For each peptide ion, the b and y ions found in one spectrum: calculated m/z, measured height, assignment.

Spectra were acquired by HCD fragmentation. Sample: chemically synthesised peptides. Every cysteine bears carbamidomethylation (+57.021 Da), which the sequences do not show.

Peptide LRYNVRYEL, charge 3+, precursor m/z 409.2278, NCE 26
132.102	17	y1
270.192	3	b2
274.153	1	b4 2+
401.738	32	b6 2+
433.256	3	b3
483.269	14	b7 2+
547.299	14	b4
547.791	100	b8 2+
556.796	4	y8 2+
580.309	9	y4
679.377	2	y5

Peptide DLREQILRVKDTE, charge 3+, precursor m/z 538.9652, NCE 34
148.060	62	y1
229.118	3	b2
249.108	31	y2
321.664	6	b5 2+
385.219	3	b3
492.230	3	y4
512.799	22	b8 2+
514.262	6	b4
562.333	9	b9 2+
591.298	3	y5
626.380	69	b10 2+
642.321	25	b5
683.894	100	b11 2+
734.418	16	b12 2+
747.400	3	y6
755.405	9	b6
860.484	3	y7

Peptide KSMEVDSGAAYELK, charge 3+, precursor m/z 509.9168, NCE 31
147.113	34	y1
216.134	4	b2
260.197	40	y2
276.655	5	y4 2+
288.147	2	b5 2+
312.174	8	y5 2+
345.660	2	b6 2+
347.175	8	b3
347.692	5	y6 2+
376.203	2	y7 2+
389.176	2	b7 2+
389.239	19	y3
419.719	6	y8 2+
453.205	2	b9 2+
476.217	36	b4
552.303	67	y4
575.286	31	b5
623.340	100	y5
690.313	42	b6
691.319	14	b13 2+
694.377	33	y6
751.398	38	y7
777.345	6	b7
834.366	32	b8
838.430	20	y8
905.403	14	b9
953.457	9	y9
976.440	4	b10